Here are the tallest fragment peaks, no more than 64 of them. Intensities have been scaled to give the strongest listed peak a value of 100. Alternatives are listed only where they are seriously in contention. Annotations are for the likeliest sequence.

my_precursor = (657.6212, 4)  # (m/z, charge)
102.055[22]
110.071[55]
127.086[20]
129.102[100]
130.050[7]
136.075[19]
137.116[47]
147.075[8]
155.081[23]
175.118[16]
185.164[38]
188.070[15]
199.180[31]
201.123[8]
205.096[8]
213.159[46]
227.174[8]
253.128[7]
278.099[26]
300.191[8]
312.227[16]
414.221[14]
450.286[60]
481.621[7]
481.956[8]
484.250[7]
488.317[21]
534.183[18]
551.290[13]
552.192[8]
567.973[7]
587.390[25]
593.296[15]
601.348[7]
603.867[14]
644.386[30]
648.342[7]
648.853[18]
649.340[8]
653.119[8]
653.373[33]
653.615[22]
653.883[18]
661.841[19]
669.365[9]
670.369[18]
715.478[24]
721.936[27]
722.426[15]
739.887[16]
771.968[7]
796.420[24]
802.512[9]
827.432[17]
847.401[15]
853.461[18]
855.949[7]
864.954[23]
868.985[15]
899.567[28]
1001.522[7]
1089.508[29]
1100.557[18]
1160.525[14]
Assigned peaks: [(175.118, "y1 +R"), (488.317, "y4 +VIT"), (587.390, "y5 +V"), (715.478, "y6 +K"), (802.512, "y7 +S"), (899.567, "y8 +P"), (450.286, "y8(2+)"), (603.867, "y11(2+) +GIH"), (721.936, "y13(2+) +HV"), (481.621, "y13(3+)"), (827.432, "b7"), (414.221, "b7(2+)"), (661.841, "b12(2+)"), (739.887, "b14(2+) +VG"), (796.420, "b15(2+) +I"), (864.954, "b16(2+) +H"), (644.386, "y12-H2O(2+)"), (484.250, "b9-H2O(2+)"), (855.949, "b16-H2O(2+)"), (653.119, "precursor-H2O(4+)"), (653.373, "precursor-NH3(4+)"), (312.227, "int. VVI"), (102.055, "E immonium"), (110.071, "H immonium"), (481.956, "y13(3+) isotope")]
Peptide call: VQREKAN[Deamidated]GTTVHVGIHPSKVVITR
Assignment confidence: high
Runners-up: VQ[Deamidated]REKANGTTVHVGIHPSKVVITR (very low)
Localization is not certain.
Molecular formula: C114H195N37O34 | Calculated monoisotopic mass: 2626.4667 Da | Share of listed intensity explained: 42% | Residues the ladder does not order: V1-N7, G8-V11, V21-T23

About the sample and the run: This sample is of Homo sapiens origin. The sample: material: cell lysate; method: SILAC, Q Exactive; silac pair: MCF-10A vs MCF-7. The digesting enzyme was trypsin. Fragmentation by HCD.